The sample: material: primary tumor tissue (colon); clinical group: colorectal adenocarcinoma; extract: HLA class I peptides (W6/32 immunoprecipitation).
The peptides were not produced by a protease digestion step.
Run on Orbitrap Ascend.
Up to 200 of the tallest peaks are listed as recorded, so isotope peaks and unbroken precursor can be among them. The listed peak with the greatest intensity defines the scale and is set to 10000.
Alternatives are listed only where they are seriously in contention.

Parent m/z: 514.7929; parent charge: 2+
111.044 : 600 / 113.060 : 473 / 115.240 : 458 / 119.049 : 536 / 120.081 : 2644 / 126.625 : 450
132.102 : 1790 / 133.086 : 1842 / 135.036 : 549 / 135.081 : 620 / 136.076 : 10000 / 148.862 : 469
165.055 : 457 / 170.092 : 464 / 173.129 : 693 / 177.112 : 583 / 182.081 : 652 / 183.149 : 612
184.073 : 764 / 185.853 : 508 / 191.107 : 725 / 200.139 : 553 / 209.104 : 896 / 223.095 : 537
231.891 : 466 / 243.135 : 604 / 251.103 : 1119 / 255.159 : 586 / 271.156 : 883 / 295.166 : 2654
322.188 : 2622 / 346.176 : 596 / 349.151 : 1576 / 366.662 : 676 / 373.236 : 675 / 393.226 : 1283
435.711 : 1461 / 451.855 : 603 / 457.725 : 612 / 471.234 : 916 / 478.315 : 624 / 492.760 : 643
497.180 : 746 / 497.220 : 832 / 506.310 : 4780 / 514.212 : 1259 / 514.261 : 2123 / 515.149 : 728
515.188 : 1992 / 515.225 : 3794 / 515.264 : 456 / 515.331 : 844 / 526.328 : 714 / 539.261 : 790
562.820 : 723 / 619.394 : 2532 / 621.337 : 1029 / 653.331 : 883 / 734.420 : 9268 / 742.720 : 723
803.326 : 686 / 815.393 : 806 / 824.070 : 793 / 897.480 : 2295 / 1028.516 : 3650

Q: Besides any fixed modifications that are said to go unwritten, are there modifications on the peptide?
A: No, none.

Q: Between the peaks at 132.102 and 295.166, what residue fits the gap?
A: The gap amounts to 163.064; the matching residue is tyrosine (Y) at residue mass 163.063.

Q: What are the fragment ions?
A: 132.102 (y1), 295.166 (y2), 209.104 (b2), 322.188 (b3), 393.226 (b4), 506.310 (b5), 619.394 (b6), 734.420 (b7), 897.480 (b8), 478.315 (a5), 136.076 (immonium Y)

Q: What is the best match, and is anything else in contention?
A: AHLALIDYL
Est. probability: 0.99
Other contenders: nothing close